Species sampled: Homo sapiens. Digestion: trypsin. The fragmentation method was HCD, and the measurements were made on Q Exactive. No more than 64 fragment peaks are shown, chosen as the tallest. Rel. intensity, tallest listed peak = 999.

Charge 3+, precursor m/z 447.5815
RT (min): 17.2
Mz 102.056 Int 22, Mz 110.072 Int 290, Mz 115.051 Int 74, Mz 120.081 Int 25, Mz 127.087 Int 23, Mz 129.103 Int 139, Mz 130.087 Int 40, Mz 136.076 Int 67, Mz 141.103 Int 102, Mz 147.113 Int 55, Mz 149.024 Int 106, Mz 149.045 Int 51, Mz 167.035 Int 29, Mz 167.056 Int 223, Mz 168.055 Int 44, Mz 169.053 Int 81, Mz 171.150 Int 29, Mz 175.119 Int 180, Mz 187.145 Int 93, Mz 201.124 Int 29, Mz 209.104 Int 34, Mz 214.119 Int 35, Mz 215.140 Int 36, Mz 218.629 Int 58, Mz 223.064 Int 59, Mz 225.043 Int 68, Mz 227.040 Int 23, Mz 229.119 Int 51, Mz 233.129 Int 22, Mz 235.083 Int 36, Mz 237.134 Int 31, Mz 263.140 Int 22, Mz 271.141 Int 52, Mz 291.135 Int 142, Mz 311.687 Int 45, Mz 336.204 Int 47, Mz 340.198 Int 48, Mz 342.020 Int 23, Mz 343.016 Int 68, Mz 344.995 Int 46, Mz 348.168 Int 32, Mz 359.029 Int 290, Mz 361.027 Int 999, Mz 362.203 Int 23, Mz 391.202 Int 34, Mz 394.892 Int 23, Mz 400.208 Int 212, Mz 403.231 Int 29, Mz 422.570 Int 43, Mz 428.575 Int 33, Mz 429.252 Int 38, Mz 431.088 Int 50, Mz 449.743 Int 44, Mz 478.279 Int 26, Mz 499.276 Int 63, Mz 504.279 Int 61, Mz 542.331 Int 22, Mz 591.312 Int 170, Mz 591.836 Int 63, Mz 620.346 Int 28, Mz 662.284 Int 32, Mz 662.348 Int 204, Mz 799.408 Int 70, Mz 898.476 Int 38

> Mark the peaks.
mz,ion
175.119,y1+
403.231,y3+
504.279,y4+
591.312,y5+
662.348,y6+
799.408,y7+
400.208,y7++
898.476,y8+
449.743,y8++
499.276,y9++
620.346,y10++
542.331,b4+
340.198,b5++
391.202,y7-H2O++
336.204,VVH internal
110.072,imm(H)

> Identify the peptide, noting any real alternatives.
TK(+114.04)VVHASTLDR
Posterior probability: 0.99

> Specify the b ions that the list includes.
b4 and b5.